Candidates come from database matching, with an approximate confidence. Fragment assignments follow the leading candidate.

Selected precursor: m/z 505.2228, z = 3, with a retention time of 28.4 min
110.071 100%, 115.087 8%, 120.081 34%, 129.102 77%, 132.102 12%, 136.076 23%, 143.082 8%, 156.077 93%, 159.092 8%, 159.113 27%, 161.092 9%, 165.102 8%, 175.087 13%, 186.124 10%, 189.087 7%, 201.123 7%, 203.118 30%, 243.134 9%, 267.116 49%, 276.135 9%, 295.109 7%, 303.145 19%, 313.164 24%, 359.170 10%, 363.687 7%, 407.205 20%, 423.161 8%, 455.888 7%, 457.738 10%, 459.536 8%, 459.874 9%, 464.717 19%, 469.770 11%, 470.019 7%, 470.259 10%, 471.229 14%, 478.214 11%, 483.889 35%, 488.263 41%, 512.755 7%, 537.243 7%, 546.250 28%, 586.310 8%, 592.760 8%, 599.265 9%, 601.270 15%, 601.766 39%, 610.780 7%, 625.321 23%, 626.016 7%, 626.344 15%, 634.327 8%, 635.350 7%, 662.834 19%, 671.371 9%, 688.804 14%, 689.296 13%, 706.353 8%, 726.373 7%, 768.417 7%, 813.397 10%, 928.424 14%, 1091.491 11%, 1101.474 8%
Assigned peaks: 156.077 -> y1+, 303.145 -> y2+, 488.263 -> y4+, 625.321 -> y5+, 313.164 -> y5++, 726.373 -> y6+, 363.687 -> y6++, 813.397 -> y7+, 407.205 -> y7++, 928.424 -> y8+, 464.717 -> y8++, 1091.491 -> y9+, 546.250 -> y9++, 295.109 -> b2+, 471.229 -> y4-NH3+, 537.243 -> y9-H2O++, 601.270 -> y10-H2O++, 601.766 -> y10-NH3++, 359.170 -> b3-CH4SO+, 267.116 -> a2+, 483.889 -> parent-CH4SO+++, 161.092 -> int(ST-CO), 186.124 -> int(GK), 189.087 -> int(ST), 276.135 -> int(FQ), 110.071 -> immonium H, 120.081 -> immonium F, 136.076 -> immonium Y
Hits: {"M[Oxidation]FQYDSTHGKFH": "near certain"}
Calculated monoisotopic mass: 1512.6456 Da | Error: +0.6 ppm | Bonds covered: 9 of 11 | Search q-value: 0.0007 | Protein match: Glyceraldehyde-3-phosphate dehydrogenase (GAPDH, P04406) | Protein's organism: Homo sapiens | Neutral mass: 1512.647 Da

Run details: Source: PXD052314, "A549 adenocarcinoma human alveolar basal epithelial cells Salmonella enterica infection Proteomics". The study covers Escherichia coli and Homo sapiens. No protease digestion was performed before the peptides were measured. Instrument = Orbitrap Exploris 480; fragmentation = HCD.